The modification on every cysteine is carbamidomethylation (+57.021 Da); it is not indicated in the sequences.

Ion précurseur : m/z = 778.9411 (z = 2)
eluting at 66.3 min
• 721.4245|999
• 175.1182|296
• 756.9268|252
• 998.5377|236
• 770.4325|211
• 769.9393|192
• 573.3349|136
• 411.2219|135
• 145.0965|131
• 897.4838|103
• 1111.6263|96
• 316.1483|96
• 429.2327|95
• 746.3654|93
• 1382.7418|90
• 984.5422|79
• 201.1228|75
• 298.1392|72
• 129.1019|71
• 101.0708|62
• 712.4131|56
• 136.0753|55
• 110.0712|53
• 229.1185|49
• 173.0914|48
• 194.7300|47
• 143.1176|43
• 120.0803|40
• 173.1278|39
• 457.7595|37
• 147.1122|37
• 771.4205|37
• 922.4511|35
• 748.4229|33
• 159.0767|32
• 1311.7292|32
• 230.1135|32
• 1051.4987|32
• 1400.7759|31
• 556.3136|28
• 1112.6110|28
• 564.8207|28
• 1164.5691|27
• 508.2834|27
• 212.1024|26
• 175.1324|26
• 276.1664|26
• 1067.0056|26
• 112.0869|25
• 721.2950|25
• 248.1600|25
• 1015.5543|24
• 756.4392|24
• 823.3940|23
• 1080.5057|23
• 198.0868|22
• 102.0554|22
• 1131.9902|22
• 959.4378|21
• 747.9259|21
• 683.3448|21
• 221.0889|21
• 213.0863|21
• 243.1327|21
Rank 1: DLSLITGQRPVTTR
Estimated probability: 99%
Other contenders: none
Calculated mass: 1555.8682 Da
Source protein: Large ribosomal subunit protein uL5c (AXG93_3256s1100, A0A176VLP2)
Neutral mass: 1555.868 Da
Residues whose order the peaks leave open: G7-R9, P10-T12
Fragment matches:
• 721.4245|999 y13^2
• 175.1182|296 y1
• 756.9268|252 unassigned
• 998.5377|236 y9-NH3
• 770.4325|211 prec-NH3^2
• 769.9393|192 prec-H2O^2
• 573.3349|136 y5
• 411.2219|135 b4-H2O
• 145.0965|131 unassigned
• 897.4838|103 y8-NH3
• 1111.6263|96 y10-NH3
• 316.1483|96 b3
• 429.2327|95 b4
• 746.3654|93 unassigned
• 1382.7418|90 unassigned
• 984.5422|79 b9
• 201.1228|75 a2
• 298.1392|72 b3-H2O
• 129.1019|71 unassigned
• 101.0708|62 imm Q
• 712.4131|56 y6-NH3
• 136.0753|55 unassigned
• 110.0712|53 unassigned
• 229.1185|49 b2
• 173.0914|48 unassigned
• 194.7300|47 unassigned
• 143.1176|43 unassigned
• 120.0803|40 unassigned
• 173.1278|39 unassigned
• 457.7595|37 y8^2
• 147.1122|37 unassigned
• 771.4205|37 unassigned
• 922.4511|35 unassigned
• 748.4229|33 unassigned
• 159.0767|32 internal TG
• 1311.7292|32 y12-NH3
• 230.1135|32 unassigned
• 1051.4987|32 unassigned
• 1400.7759|31 unassigned
• 556.3136|28 unassigned
• 1112.6110|28 unassigned
• 564.8207|28 y10^2
• 1164.5691|27 unassigned
• 508.2834|27 y9^2
• 212.1024|26 unassigned
• 175.1324|26 unassigned
• 276.1664|26 y2
• 1067.0056|26 unassigned
• 112.0869|25 imm R-NH3
• 721.2950|25 unassigned
• 248.1600|25 unassigned
• 1015.5543|24 y9
• 756.4392|24 unassigned
• 823.3940|23 unassigned
• 1080.5057|23 unassigned
• 198.0868|22 unassigned
• 102.0554|22 unassigned
• 1131.9902|22 unassigned
• 959.4378|21 unassigned
• 747.9259|21 unassigned
• 683.3448|21 unassigned
• 221.0889|21 unassigned
• 213.0863|21 unassigned
• 243.1327|21 unassigned

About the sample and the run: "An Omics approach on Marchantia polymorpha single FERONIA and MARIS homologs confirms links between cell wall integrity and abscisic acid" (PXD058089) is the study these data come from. Sample organism: Marchantia polymorpha. Sample conditions: run type: fraction series; material: thallus with rhizoids; pooled conditions: Tak-1, Tak-2, Mpfer-1, Mpmri-1; extract: strong cation exchange fractionation; fraction: SCX fraction 8. The protein sample was treated with trypsin for digestion. Instrument: Q Exactive Plus, HCD.